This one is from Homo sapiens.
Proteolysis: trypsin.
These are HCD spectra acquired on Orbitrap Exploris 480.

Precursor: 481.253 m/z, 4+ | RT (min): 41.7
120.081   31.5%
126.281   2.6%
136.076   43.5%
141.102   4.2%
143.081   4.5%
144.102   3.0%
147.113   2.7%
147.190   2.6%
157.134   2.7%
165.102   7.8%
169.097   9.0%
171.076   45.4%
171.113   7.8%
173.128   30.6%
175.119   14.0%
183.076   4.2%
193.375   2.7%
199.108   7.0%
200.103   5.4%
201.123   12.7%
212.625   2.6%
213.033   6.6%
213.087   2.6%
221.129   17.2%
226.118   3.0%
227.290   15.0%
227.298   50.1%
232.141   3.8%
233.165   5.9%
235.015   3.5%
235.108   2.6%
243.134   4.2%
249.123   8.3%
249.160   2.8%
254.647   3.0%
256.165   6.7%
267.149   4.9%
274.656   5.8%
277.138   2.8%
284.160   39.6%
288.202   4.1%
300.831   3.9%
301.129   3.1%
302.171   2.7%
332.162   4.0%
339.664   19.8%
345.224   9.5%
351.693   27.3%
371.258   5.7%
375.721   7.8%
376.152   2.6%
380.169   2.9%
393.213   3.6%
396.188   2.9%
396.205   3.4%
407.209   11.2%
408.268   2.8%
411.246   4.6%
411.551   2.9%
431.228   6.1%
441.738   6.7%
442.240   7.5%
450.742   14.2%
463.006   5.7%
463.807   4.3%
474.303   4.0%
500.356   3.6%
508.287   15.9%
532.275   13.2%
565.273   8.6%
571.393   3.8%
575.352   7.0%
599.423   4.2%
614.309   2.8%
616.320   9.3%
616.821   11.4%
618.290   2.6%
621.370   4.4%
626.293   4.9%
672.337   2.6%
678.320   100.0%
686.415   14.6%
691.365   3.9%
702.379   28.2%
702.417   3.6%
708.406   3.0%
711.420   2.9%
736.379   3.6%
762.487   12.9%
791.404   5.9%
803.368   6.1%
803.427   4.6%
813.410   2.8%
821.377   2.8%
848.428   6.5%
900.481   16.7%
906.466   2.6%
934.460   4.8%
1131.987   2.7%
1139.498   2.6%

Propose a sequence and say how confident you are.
{"SITFLEPAYPTPGHVHR": "99%"}

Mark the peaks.
immonium Y 136.076
b3-H2O 284.160
immonium F 120.081
a2 173.128
y6 702.379
y6++ 351.693
y8 900.481
y8++ 450.742
y1 175.119
y9++ 532.275
b2 201.123
y11++ 13C 616.821
y11++ 616.320
y8-H2O++ 13C 442.240
y8-H2O++ 441.738
b4-H2O 431.228
y4++ 274.656
y7 803.427
y3 411.246
internal-PAY 332.162
y8+++ 300.831
b6 691.365
y7-H2O++ 393.213
b3 302.171

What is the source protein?
Laminin subunit alpha-5 (LAMA5, O15230), residues 1743 to 1759.